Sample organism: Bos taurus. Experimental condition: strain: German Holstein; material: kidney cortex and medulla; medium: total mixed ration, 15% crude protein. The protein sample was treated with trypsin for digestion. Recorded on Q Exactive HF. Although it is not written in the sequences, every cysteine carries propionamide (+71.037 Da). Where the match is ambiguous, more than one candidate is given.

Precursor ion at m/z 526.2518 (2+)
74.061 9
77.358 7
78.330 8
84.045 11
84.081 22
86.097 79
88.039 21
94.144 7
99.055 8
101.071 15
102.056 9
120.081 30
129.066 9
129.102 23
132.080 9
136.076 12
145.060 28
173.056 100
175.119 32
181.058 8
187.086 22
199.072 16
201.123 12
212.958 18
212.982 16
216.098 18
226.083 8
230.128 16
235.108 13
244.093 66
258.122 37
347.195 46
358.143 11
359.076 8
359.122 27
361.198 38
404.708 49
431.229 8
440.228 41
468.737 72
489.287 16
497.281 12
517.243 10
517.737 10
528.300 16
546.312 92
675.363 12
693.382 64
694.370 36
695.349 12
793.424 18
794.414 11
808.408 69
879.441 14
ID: DGADFGKWR [near certain, 99%]
Modifications: none | Precursor mass error: +0.7 ppm | Intensity explained: 66% | Backbone bonds with an ion: 8 of 8 | Protein match: Fructose-bisphosphate aldolase B (ALDOB, Q3T0S5) | Neutral mass: 1050.489 Da | Stretches of unproven order: none
Assignments: 84.081 immonium K-NH3, 88.039 a(1), 101.071 internal-GA-CO, 120.081 immonium F, 129.066 internal-GA, 145.060 a(2), 173.056 b(2), 175.119 y(1), 216.098 a(3), 226.083 b(3)-H2O, 244.093 b(3), 347.195 y(5)^2+, 359.122 b(4), 361.198 y(2), 404.708 y(6)^2+, 440.228 y(7)^2+, 468.737 y(8)^2+, 489.287 y(3), 517.243 parent-H2O^2+, 517.737 parent-NH3^2+, 528.300 y(4)-H2O, 546.312 y(4), 693.382 y(5), 808.408 y(6), 879.441 y(7)